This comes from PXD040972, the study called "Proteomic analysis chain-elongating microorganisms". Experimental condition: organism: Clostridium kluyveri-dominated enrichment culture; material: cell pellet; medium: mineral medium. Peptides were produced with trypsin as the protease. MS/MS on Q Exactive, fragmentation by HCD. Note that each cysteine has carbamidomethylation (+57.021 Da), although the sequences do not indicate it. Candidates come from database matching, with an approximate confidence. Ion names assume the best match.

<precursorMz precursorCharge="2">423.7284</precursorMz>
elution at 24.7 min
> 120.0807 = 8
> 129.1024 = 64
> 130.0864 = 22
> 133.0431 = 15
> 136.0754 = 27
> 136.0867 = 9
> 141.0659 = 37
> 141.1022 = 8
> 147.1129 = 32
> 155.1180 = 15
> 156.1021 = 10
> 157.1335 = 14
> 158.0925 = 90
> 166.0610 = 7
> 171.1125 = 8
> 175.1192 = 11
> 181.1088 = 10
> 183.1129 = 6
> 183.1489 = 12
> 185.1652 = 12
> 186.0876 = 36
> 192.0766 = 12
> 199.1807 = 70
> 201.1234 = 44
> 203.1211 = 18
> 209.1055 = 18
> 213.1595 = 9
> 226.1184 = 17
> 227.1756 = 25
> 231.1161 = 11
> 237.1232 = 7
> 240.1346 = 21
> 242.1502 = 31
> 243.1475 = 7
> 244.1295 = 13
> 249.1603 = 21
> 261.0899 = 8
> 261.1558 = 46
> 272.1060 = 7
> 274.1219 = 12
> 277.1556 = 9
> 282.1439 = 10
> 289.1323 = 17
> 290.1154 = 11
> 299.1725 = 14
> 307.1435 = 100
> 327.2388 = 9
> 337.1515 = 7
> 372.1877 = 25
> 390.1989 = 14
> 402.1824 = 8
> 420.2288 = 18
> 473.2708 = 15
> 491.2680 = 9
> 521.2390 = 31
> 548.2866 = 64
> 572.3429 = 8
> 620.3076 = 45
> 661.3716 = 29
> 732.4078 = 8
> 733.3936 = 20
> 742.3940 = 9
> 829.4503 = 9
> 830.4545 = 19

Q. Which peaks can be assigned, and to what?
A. 147.1129 [y1+ +K] | 307.1435 [y2+ +C] | 420.2288 [y3+ +I] | 548.2866 [y4+ +Q] | 661.3716 [y5+ +L] | 732.4078 [y6+ +A] | 186.0876 [b2+ +NA] | 299.1725 [b3+ +L] | 129.1024 [y1-H2O+] | 130.0864 [y1-NH3+] | 289.1323 [y2-H2O+] | 290.1154 [y2-NH3+] | 282.1439 [b3-NH3+] | 158.0925 [a2+] | 402.1824 [QIC internal] | 133.0431 [immonium C(cam)]

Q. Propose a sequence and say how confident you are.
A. {"NALQICK": 0.99}

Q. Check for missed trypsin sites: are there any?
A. None.

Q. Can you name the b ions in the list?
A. b2 and b3.

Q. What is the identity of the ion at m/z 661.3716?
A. The peak at m/z 661.3716 is the ion y5+, which here means the last 5 residues (LQICK), charge 1+.